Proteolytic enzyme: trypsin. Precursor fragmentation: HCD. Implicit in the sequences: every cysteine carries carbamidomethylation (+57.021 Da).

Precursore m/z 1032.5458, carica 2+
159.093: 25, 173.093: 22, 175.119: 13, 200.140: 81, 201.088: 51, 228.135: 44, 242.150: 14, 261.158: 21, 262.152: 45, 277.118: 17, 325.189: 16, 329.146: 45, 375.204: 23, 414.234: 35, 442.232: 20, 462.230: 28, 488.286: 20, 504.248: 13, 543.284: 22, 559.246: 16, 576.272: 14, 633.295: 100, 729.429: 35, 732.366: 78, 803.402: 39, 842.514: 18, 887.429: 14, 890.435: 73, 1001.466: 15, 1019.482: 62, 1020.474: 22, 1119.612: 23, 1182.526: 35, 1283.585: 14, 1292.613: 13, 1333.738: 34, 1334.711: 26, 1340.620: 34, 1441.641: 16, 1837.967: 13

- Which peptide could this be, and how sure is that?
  {"NIFENIDVNYILQNINK": "99%"}

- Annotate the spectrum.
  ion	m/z
a2	200.14
b2	228.14
y2	261.16
int DVN	329.15
b3	375.20
int NIDV	442.23
y4	488.29
b4	504.25
y6	729.43
y7	842.51
y9	1119.61

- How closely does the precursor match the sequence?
  The m/z calculates to 1032.5417, so the error is +4.0 ppm.

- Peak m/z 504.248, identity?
  mz=504.248; ion=b4; description=the first 4 residues (NIFE), charge 1+

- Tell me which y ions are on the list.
  y2, y4, y6, y7 and y9.